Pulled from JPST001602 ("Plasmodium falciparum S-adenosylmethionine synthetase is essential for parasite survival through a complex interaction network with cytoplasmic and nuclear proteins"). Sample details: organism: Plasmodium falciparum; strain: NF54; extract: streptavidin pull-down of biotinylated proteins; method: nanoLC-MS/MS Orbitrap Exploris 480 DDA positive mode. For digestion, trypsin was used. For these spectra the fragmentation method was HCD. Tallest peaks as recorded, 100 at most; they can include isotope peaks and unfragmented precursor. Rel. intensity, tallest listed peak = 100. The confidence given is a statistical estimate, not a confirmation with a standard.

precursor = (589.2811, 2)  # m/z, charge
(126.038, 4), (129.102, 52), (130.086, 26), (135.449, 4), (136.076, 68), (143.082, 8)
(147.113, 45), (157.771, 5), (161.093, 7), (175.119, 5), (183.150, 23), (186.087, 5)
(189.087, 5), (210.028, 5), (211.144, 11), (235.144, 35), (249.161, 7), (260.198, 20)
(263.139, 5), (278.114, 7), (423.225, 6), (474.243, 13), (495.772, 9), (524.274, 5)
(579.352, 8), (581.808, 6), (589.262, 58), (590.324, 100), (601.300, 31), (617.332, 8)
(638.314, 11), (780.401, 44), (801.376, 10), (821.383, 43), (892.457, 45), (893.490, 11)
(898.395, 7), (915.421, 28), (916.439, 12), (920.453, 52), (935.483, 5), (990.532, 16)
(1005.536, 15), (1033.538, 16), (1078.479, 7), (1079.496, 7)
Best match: VYNYNTFEK
Confidence: high
PTMs: none; Theoretical neutral mass: 1176.5451 Da; Precursor mass error: +2.1 ppm; Matched intensity: 33%; Backbone bonds with an ion: 7 of 8; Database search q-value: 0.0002; Neutral mass: 1176.548 Da
Marked peaks:
ion	m/z
y1	147.113
y3	423.225
y4	524.274
y5	638.314
y6	801.376
y7	915.421
y8	1078.479
b2	263.139
y1-H2O	129.102
y1-NH3	130.086
y7-NH3	898.395
a2	235.144
imm. Y	136.076